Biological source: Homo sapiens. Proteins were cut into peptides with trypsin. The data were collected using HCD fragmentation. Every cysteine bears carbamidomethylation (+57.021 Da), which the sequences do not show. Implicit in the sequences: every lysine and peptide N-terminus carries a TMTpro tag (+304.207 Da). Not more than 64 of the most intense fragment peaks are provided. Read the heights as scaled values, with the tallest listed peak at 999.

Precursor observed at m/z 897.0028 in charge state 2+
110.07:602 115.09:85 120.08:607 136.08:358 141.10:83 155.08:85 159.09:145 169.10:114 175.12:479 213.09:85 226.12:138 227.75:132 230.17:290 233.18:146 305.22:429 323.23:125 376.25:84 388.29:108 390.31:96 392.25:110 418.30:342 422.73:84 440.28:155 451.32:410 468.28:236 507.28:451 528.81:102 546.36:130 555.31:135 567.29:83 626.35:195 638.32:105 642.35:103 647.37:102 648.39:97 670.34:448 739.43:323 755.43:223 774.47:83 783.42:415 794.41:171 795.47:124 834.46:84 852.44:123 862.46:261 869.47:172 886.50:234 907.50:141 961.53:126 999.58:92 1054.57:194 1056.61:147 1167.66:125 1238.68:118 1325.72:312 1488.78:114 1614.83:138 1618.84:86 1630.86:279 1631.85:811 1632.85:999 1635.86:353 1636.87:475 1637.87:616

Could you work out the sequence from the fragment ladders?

From precursor m/z 897.0028 and charge 2+, the neutral mass comes to 1791.991 Da.

y series, C-terminal residue first, counted from water plus a proton (19.018):
y1 175.12: +156.10 = R
y? 567.29: +392.17 = a gap of unknown composition
y? 638.32: +71.03 = A
y? 794.41: +156.09 = a gap (could be R, or G + V, in either order)
y? 907.50: +113.09 = L/I
y? 1054.57: +147.07 = F
y? 1167.66: +113.09 = L/I
y? 1238.68: +71.02 = A
y? 1325.72: +87.04 = S
Interval from the last y ion to the full peptide (MH+): 467.28 = Y with the terminal +304.21

b-ion series, N-terminus onward, starting at 1.007 (a proton):
b1 468.28: +467.27 = Y with the terminal +304.21
b2 555.31: +87.03 = S
b3 626.35: +71.04 = A
b4 739.43: +113.08 = L/I
b5 886.50: +147.07 = F
b6 999.58: +113.08 = L/I
b7 1056.61: +57.03 = G

The complement of y 638.32 lies 99.08 from b 1056.61: V

That gives YSALFLGVA<392.17>R; these steps do not settle the rest. Read L as L or I.

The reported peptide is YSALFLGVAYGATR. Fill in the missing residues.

- YGAT: calculated 392.170, observed 392.17
Total: 1791.984 Da calculated, 1791.991 Da from the precursor.

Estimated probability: 0.99
Peak assignments: Imm-F 120.08, Imm-Y 136.08, y1 175.12, whole tag 305.22, a1 440.28, b1 468.28, b2 555.31, y5 567.29, b3 626.35, y6 638.32, b4 739.43, y8 794.41, b5 886.50, y9 907.50, b6 999.58, y10 1054.57, b7 1056.61, y11 1167.66, y12 1238.68, y13 1325.72